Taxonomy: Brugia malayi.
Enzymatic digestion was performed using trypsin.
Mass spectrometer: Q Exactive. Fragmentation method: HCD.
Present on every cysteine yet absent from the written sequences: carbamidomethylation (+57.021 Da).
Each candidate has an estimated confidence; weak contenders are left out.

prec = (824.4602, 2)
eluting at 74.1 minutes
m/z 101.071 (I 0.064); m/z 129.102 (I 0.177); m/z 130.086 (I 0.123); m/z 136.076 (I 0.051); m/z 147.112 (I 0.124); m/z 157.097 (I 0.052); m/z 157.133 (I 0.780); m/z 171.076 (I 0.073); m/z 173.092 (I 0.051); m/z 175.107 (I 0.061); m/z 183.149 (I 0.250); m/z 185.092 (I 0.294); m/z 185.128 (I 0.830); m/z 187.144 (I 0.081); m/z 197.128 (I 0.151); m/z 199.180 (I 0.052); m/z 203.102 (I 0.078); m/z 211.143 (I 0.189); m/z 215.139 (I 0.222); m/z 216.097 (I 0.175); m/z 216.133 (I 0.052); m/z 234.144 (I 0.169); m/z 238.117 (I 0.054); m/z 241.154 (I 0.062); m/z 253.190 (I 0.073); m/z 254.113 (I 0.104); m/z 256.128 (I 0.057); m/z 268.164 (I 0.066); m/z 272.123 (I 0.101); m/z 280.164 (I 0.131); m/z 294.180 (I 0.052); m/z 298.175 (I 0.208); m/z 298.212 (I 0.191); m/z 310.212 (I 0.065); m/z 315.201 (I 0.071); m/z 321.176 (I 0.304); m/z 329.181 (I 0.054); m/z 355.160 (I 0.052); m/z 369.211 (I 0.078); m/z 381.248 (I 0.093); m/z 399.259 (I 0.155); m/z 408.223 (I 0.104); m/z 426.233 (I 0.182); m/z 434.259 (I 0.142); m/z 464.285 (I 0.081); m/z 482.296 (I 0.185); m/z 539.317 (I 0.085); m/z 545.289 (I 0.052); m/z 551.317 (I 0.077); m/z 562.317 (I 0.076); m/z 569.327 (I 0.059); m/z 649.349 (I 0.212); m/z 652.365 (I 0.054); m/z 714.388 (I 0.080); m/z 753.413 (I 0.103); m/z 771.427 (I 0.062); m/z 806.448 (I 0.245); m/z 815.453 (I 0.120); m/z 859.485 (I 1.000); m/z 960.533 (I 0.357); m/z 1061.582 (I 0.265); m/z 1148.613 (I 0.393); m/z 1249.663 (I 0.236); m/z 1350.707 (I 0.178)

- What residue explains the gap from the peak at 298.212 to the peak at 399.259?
  The residue mass of threonine (T) is 101.048, which matches the gap of 101.047.

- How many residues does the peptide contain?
  Residues: 16.

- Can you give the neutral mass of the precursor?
  (m/z − 1.00728) × 2 = 1646.906 Da.

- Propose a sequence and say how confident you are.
  ALLTTSTTPLSQISSK
ID confidence: confident

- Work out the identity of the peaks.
  * 147.112 = y1
* 234.144 = y2
* 321.176 = y3
* 434.259 = y4
* 562.317 = y5
* 649.349 = y6
* 859.485 = y8
* 960.533 = y9
* 1061.582 = y10
* 1148.613 = y11
* 1249.663 = y12
* 1350.707 = y13
* 185.128 = b2
* 298.212 = b3
* 399.259 = b4
* 129.102 = y1-H2O
* 130.086 = y1-NH3
* 216.133 = y2-H2O
* 545.289 = y5-NH3
* 381.248 = b4-H2O
* 482.296 = b5-H2O
* 569.327 = b6-H2O
* 771.427 = b8-H2O
* 157.133 = a2
* 815.453 = precursor-H2O 2+
* 175.107 = internal-TT-CO
* 183.149 = internal-PL-CO
* 185.092 = internal-TT-H2O
* 187.144 = internal-LT-CO
* 197.128 = internal-LT-H2O
* 203.102 = internal-TT
* 211.143 = internal-PL
* 215.139 = internal-LT
* 216.097 = internal-SQ
* 280.164 = internal-PLS-H2O
* 298.175 = internal-PLS
* 329.181 = internal-LSQ
* 426.233 = internal-PLSQ
* 539.317 = internal-PLSQI
* 101.071 = imm Q

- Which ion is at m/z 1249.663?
  Ion y12 is the peak at m/z 1249.663: the last 12 residues (TSTTPLSQISSK), charge 1+.

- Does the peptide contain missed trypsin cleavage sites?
  Zero missed sites.

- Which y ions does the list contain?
  y1, y2, y3, y4, y5, y6, y8, y9, y10, y11, y12 and y13.